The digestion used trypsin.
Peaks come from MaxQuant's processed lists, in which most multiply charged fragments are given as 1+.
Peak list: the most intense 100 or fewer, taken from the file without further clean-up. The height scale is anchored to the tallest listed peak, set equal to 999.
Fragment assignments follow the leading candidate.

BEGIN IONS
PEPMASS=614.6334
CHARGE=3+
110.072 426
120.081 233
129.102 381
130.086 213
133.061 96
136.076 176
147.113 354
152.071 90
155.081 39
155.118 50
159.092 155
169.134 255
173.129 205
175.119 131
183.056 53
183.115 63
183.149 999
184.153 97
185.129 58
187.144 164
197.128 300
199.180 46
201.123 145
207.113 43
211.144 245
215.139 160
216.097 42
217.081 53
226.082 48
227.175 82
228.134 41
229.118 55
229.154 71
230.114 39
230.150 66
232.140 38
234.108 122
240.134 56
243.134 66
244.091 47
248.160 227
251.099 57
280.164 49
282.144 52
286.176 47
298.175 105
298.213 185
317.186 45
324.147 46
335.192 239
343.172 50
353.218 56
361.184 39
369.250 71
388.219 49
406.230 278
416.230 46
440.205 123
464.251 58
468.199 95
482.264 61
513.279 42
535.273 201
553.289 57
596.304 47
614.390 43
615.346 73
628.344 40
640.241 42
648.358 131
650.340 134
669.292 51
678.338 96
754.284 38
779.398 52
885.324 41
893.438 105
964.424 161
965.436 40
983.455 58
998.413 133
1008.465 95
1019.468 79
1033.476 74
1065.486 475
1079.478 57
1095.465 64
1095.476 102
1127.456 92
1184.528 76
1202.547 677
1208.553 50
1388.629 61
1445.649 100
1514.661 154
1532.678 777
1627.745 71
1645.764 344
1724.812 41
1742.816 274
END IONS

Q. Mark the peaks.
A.
y1 +K	147.113
y2 +T	248.160
y3 +S	335.192
y4 +A	406.230
y5 +E	535.273
y6 +L	648.358
y7 +M	779.398
y8 +N	893.438
y9 +D	1008.465
y10 +G	1065.486
y11 +H	1202.547
y12 +W	1388.629
y13 +G	1445.649
y14 +S	1532.678
y15 +I	1645.764
y16 +P	1742.816
b2 +VP	197.128
y1-H2O	129.102
y1-NH3	130.086
y2-H2O	230.150
y3-H2O	317.186
y4-H2O	388.219
y11-H2O	1184.528
y14-H2O	1514.661
y15-H2O	1627.745
y16-H2O	1724.812
a2	169.134
internal IS-CO	173.129
internal IS-H2O	183.115
internal PI-CO	183.149
internal IS	201.123
internal PI	211.144
internal LE-CO	215.139
internal LE	243.134
internal PIS-H2O	280.164
internal PIS	298.175
internal WH	324.147
internal SGWH	468.199
internal PISGWH	678.338
immonium H	110.072
internal PI-CO isotope	184.153

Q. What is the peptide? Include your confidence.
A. VPISGWHGDNMLEASTK - 99%